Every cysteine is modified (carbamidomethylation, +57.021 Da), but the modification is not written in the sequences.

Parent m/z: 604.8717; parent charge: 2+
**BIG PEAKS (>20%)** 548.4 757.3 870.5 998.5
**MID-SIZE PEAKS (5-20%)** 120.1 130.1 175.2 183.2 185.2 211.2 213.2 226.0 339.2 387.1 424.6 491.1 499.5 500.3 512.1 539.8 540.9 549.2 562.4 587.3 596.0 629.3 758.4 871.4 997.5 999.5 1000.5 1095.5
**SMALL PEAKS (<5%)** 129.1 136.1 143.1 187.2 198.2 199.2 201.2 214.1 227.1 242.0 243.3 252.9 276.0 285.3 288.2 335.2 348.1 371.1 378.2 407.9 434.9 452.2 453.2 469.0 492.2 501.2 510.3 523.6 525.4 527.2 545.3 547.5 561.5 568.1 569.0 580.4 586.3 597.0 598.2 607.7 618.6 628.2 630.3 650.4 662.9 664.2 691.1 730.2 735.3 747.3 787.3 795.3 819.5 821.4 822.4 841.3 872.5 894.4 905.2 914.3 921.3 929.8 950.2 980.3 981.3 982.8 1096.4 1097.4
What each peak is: 288.2 is y2, 387.1 is y3, 500.3 is y4, 629.3 is y5, 757.3 is y6, 870.5 is y7, 998.5 is y8, 499.5 is y8²⁺, 1095.5 is y9, 548.4 is y9²⁺, 211.2 is b2, 339.2 is b3, 452.2 is b4, 822.4 is b7, 630.3 is y5 isotope, 758.4 is y6 isotope, 871.4 is y7 isotope, 999.5 is y8 isotope, 1096.4 is y9 isotope
Interpretation: LPQLQELVLR 0.99
Formula: C55H97N15O15; Calculated mass: 1207.7289 Da; Precursor mass error: -0.0 ppm; Explained intensity: 46%; Bonds covered: 8 of 9; Neutral mass: 1207.729 Da; Stretches of unproven order: L9-R10

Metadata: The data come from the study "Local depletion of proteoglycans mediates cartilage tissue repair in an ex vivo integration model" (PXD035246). Sampled organism(s): Sus scrofa domesticus. Explants homogenized in Tris with inhibitors, reduced with DTT, alkylated with iodoacetamide, GuHCl resuspension, trypsin digestion, C18 SPE; nanoLC on 50 cm EASY-Spray C18, 60 min gradient, Orbitrap Fusion Lumos DDA with CID ion-trap MS2. Experimental condition: material: articular cartilage explant; medium: SILAC DMEM with 10% dialyzed FBS, heavy arginine and lysine. Protease used: trypsin. Spectra from Orbitrap Fusion Lumos, fragmentation method HCD. Fragments were measured at unit resolution, so match them within 0.5 m/z.